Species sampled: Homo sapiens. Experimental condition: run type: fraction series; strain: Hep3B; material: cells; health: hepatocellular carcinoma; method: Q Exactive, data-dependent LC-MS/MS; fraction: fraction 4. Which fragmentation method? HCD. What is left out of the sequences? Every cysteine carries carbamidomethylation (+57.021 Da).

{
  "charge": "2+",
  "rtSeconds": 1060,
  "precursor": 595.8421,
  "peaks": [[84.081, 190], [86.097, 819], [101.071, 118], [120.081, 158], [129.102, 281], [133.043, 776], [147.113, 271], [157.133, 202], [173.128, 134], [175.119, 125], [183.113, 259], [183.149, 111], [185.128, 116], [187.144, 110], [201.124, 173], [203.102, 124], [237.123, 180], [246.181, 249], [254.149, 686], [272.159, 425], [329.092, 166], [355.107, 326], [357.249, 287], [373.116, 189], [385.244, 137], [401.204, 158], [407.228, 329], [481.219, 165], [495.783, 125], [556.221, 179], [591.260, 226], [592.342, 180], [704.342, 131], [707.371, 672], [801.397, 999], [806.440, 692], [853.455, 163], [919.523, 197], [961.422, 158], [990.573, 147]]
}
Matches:
1. LSAIVN[+0.9840]GKPYK (99%)
Modifications: deamidation on N6
Molecular formula: C55H91N13O16
Intensity explained: 55%
Bond coverage: 7 of 10
Protein: Acyl-CoA synthetase short-chain family member 3, mitochondrial (ACSS3, Q9H6R3)
Protein positions: 655-665
Observed mass: 1189.670 Da
Residues the ladder does not order: L1-S2, G7-K8, P9-Y10
Labelled peaks: immonium K-NH3 = 84.081 | immonium L/I = 86.097 | y1-H2O = 129.102 | y1 = 147.113 | int. AI-CO = 157.133 | a2 = 173.128 | b2-H2O = 183.113 | int. AI = 185.128 | b2 = 201.124 | b3-H2O = 254.149 | b3 = 272.159 | a4 = 357.249 | b4 = 385.244 | y3 = 407.228 | y9++ = 495.783 | y5 = 592.342 | y6 = 707.371 | y7 = 806.440 | y8 = 919.523